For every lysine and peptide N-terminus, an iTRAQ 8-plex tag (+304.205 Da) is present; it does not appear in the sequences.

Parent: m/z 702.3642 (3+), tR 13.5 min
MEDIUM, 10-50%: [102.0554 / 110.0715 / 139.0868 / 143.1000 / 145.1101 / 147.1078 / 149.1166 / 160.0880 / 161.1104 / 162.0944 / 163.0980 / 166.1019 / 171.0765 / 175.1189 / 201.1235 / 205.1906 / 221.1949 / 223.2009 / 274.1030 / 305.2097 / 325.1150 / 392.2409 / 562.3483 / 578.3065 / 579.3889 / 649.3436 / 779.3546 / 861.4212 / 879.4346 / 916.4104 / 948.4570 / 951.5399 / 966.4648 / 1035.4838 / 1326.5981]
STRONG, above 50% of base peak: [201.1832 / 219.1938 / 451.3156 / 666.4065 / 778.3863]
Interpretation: SGEAETSSTGDISQK
Confidence: 99%
Not ruled out: n/a
Modifications: only the fixed ones; Chemical formula: C72[13C]14H145N23[15N]2O35; Precursor error: -1.8 ppm; Bonds covered: 10 of 14; Protein match: Single-stranded DNA binding protein 1 (A0A3Q1GMN6); Species: Acanthochromis polyacanthus
Interpreted peaks: 666.4065 = y3; 451.3156 = y1; 778.3863 = b5; 578.3065 = b3; 649.3436 = b4; 1326.5981 = b11; 562.3483 = y2-NH3; 879.4346 = b6; 966.4648 = b7; 274.1030 = internal TGD; 305.2097 = intact tag; 948.4570 = b7-H2O; 102.0554 = imm. E; 951.5399 = y6; 861.4212 = b6-H2O; 392.2409 = b1; 201.1235 = internal IS; 1035.4838 = b8-H2O

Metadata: Species sampled: Acanthochromis polyacanthus. Experimental condition: material: whole brain; time: juvenile, 5 weeks old; extract: protein, tryptic peptides, SCX fractionated; mixed channels: control and elevated CO2 (short-term, long-term, inter-generational) for sensitive and tolerant parental phenotypes. Enzymatic digestion was performed using trypsin. Source instrument: Q Exactive HF.